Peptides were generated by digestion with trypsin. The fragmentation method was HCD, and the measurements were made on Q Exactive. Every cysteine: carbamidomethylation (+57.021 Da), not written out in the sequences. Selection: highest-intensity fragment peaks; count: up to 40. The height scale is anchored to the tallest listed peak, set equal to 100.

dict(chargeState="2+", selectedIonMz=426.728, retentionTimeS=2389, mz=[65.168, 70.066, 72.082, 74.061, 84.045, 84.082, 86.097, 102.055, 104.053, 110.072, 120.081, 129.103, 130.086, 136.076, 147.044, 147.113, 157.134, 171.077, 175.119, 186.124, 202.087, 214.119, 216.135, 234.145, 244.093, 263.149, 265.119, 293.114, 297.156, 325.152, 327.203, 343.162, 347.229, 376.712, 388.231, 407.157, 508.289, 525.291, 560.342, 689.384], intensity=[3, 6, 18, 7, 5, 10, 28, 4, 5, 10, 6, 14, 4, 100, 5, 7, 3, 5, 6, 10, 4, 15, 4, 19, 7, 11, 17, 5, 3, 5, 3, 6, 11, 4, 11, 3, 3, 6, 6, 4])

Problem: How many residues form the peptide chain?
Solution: 7 residues in total.

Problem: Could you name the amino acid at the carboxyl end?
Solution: That is lysine (K).

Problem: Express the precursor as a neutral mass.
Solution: It comes to 851.441 Da, via (m/z − 1.00728) × 2.

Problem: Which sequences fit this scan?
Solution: YENVISK 99%

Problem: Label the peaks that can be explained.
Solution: 147.113 (y1) | 234.145 (y2) | 347.229 (y3) | 560.342 (y5) | 689.384 (y6) | 293.114 (b2) | 407.157 (b3) | 129.103 (y1-H2O) | 130.086 (y1-NH3) | 216.135 (y2-H2O) | 265.119 (a2) | 186.124 (internal-NV-CO) | 214.119 (internal-NV) | 244.093 (internal-EN) | 325.152 (internal-ENV-H2O) | 327.203 (internal-NVI) | 343.162 (internal-ENV) | 72.082 (immonium V) | 84.045 (immonium E-H2O) | 84.082 (immonium K-NH3) | 86.097 (immonium L/I) | 102.055 (immonium E) | 136.076 (immonium Y)

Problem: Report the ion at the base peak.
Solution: m/z 136.076 corresponds to immonium Y, i.e. the immonium ion of tyrosine.

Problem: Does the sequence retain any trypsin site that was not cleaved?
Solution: There are none.

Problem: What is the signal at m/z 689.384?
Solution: m/z 689.384 is assigned as y6, that is, the last 6 residues (ENVISK), charge 1+.

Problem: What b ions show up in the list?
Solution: b2 and b3.